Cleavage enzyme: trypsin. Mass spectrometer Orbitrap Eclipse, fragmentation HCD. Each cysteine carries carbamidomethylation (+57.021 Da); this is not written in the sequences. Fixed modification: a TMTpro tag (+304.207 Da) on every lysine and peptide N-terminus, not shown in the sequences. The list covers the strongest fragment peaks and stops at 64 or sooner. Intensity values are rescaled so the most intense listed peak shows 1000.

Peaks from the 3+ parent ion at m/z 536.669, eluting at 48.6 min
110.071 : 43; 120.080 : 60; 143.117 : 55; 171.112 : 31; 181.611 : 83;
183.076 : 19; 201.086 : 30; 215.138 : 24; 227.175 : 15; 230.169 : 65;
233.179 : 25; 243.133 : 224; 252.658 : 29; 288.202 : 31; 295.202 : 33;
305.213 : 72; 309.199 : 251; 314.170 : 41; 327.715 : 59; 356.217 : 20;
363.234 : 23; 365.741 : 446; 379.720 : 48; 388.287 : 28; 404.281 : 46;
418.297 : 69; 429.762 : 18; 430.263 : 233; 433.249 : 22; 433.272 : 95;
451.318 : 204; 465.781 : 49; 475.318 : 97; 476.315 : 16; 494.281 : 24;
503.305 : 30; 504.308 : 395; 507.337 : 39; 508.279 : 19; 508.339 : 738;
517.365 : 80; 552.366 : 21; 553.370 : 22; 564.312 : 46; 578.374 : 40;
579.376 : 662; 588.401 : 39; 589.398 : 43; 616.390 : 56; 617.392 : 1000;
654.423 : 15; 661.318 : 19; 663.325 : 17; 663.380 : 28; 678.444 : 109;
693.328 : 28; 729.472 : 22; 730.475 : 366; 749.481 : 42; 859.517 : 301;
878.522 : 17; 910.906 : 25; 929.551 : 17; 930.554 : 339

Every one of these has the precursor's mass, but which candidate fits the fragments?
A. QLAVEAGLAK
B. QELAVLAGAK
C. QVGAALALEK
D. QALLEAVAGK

Selected: D, QALLEAVAGK.

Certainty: near certain
Annotation: {"617.392": "b_3", "508.339": "y_2", "579.376": "y_3", "504.308": "b_2", "730.475": "b_4", "930.554": "b_6", "859.517": "b_5", "243.133": "int. LE", "451.318": "y_1", "678.444": "y_4", "433.272": "b_1", "305.213": "tag ion", "143.117": "int. AV-28", "589.398": "a_3", "749.481": "y_5", "314.170": "int. LEA", "171.112": "int. AV", "201.086": "int. EA", "215.138": "int. LE-28", "356.217": "int. LLE", "183.076": "int. EA-18", "878.522": "y_6", "476.315": "a_2", "227.175": "int. LL"}